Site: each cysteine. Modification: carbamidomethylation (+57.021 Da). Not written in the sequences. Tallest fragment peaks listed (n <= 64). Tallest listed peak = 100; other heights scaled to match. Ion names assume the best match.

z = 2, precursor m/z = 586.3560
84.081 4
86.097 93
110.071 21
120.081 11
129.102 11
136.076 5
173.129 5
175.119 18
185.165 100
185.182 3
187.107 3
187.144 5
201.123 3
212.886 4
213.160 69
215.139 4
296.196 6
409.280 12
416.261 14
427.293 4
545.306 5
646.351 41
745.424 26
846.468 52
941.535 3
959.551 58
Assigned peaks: 86.097 (imm. L/I); 173.129 (int. TV-CO); 175.119 (y1); 185.165 (a2); 187.144 (int. LT-CO); 201.123 (int. TV); 213.160 (b2); 215.139 (int. LT); 409.280 (b4-H2O); 416.261 (y4); 427.293 (b4); 545.306 (y5); 646.351 (y6); 745.424 (y7); 846.468 (y8); 941.535 (y9-H2O); 959.551 (y9)
Sequences that fit:
#1 VILTVTEGALR (almost certain)
Modified residues: none; Cleavages seen: 7 of 10; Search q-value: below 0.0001; Measured neutral mass: 1170.697 Da

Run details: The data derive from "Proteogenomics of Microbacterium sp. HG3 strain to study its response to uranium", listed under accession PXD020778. The sample under study is from Microbacterium sp. Sample details: strain: HG3. Peptides were generated by digestion with trypsin. Instrument = Q Exactive HF.